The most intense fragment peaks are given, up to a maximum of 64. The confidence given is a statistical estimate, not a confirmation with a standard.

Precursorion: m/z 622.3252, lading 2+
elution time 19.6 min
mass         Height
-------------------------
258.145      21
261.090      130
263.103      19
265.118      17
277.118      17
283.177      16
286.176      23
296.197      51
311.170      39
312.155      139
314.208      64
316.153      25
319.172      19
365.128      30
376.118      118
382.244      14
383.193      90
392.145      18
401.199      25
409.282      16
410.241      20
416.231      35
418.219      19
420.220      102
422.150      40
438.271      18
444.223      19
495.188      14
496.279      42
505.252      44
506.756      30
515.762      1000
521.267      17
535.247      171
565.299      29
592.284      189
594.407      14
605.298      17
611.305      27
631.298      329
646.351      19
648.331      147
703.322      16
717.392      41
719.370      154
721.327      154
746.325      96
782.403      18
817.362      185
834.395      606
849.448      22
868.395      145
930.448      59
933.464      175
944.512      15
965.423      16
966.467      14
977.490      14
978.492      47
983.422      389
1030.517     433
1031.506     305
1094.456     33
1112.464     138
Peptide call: LVTLADPC[Carbamidomethyl]QAR, probability 99%
Precursor error: -2.6 ppm | Cleavages seen: 4 of 10 | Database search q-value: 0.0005 | Organism: Myxococcus xanthus | Measured neutral mass: 1242.636 Da | Order taken from the database: L1-T3, P7-R11
Fragment ions: {"296.20": "b3-H2O", "314.21": "b3", "316.15": "y5^2", "409.28": "b4-H2O", "631.30": "y5", "746.33": "y6", "817.36": "y7", "930.45": "y8"}
Probable second peptide in the scan: GGVPVDALDTSGR [z=2] - b4 311.17, y3 319.17, b5 410.24, y4 420.22, y5 535.25, y6 648.33, y7 719.37, y8 834.40, y9 933.46, y10 1030.52

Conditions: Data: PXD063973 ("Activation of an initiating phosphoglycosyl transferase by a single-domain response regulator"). The biological source of the sample is Myxococcus xanthus DK 1622. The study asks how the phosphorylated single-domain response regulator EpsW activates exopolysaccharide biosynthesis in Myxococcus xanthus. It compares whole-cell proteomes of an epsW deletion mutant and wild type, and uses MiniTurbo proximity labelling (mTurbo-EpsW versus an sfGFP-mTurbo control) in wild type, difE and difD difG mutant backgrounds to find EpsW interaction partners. The sample was digested using trypsin. Fragment spectra were generated by HCD and measured on Orbitrap Exploris 480.